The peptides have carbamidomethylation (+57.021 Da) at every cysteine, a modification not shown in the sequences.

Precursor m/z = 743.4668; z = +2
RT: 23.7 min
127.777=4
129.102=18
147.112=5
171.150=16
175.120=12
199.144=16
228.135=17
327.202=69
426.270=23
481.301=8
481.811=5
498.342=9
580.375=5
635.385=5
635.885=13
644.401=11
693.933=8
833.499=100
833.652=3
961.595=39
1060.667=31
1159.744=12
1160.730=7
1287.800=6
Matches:
  VVQVVKPHTPLIR - 99%
PTMs: none
Calculated mass: 1484.9191 Da
Bond coverage: 8 of 12
Stretches of unproven order: P7-T9, P10-I12
Assignments: a2 at 171.150, y1 at 175.120, b2 at 199.144, int VQ at 228.135, b3 at 327.202, b4 at 426.270, y8++ at 481.301, y4 at 498.342, y10++ at 580.375, y11-H2O++ at 635.385, y11-NH3++ at 635.885, y11++ at 644.401, y12++ at 693.933, y7 at 833.499, y8 at 961.595, y9 at 1060.667, y10 at 1159.744, y11 at 1287.800

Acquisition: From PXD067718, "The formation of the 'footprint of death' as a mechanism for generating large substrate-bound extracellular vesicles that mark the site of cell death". Sample species: Homo sapiens. Recorded for this sample: strain: A431; treatment: BH3-mimetic cocktail (ABT-737 plus S63845); dose: 2.5 µM ABT-737, 0.5 µM S63845. Proteolytic enzyme: trypsin. The measurements used Orbitrap Eclipse as the mass spectrometer and HCD for fragmentation.